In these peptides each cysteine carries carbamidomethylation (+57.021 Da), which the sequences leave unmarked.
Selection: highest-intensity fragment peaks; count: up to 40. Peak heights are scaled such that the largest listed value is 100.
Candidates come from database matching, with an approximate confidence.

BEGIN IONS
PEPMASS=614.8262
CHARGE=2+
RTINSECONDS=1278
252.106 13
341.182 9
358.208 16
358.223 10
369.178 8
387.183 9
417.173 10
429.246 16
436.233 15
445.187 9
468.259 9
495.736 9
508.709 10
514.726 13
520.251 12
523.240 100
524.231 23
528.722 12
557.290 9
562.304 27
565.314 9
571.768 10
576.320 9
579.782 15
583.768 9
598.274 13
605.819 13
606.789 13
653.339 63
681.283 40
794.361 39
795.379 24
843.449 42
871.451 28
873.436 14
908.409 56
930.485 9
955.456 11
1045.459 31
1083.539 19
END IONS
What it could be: {"RAAPGAEFAPNK": 0.65}
Labelled peaks: y3-NH3 = 341.182, y3 = 358.208, y4 = 429.246, b9(2+) = 436.233, y5 = 576.320, p-H2O(2+) = 605.819, b7 = 653.339, b9 = 871.451, y9 = 930.485

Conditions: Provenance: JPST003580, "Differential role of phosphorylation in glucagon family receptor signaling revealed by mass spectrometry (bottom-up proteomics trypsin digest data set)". The sample under study is from Homo sapiens. Experimental condition: strain: FreeStyle 293-F; material: cells; treatment: glucagon (1-29); dose: 1 µM; time: 10 min. The digesting enzyme was trypsin.